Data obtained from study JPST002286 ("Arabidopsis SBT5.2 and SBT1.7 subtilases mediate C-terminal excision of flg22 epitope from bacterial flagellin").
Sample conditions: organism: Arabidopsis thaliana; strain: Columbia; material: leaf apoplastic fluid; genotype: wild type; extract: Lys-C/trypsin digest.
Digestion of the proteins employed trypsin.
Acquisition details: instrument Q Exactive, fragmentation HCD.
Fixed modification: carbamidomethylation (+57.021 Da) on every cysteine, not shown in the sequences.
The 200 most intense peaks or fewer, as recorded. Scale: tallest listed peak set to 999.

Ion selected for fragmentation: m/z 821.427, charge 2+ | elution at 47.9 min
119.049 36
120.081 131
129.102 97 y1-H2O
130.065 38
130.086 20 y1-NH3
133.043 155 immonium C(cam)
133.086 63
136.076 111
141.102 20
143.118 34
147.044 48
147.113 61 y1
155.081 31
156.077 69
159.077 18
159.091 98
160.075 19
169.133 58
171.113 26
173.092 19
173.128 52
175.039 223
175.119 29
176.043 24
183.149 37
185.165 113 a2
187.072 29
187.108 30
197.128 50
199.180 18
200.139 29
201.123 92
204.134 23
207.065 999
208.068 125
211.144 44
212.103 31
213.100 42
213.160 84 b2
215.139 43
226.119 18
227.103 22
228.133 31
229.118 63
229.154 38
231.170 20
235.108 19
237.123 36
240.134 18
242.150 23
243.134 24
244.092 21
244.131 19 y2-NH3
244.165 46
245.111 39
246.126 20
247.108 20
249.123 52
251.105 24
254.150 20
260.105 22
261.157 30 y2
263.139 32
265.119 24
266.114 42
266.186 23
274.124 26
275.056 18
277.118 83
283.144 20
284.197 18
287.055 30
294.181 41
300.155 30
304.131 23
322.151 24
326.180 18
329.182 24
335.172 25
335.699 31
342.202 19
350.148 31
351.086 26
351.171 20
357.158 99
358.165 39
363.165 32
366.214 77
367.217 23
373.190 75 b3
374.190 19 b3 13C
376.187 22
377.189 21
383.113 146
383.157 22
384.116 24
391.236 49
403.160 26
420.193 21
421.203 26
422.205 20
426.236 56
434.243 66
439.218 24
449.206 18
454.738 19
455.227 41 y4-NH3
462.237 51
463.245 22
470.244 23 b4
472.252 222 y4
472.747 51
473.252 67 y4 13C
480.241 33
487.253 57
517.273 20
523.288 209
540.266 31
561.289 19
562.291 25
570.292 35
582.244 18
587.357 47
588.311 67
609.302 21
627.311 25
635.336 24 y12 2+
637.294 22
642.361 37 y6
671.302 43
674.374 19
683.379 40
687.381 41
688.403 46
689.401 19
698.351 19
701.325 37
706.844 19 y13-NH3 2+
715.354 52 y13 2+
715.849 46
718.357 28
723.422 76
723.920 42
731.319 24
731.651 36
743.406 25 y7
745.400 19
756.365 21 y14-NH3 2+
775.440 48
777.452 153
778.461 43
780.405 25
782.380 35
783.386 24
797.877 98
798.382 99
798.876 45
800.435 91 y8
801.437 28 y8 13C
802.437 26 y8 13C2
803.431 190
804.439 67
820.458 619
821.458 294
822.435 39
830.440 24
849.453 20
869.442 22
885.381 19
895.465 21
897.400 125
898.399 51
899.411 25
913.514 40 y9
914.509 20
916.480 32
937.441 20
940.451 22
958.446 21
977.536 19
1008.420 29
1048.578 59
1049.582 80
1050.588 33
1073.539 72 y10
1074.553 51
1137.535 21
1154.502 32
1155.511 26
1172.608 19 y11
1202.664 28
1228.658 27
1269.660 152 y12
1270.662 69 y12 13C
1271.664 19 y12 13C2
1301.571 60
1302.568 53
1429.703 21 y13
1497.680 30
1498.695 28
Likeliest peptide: LVCPVCLGTGLPNNK
Probability correct: 0.99
Not ruled out: none found
Explained intensity: 16%; Backbone bonds with an ion: 11 of 14; Precursor neutral mass: 1640.839 Da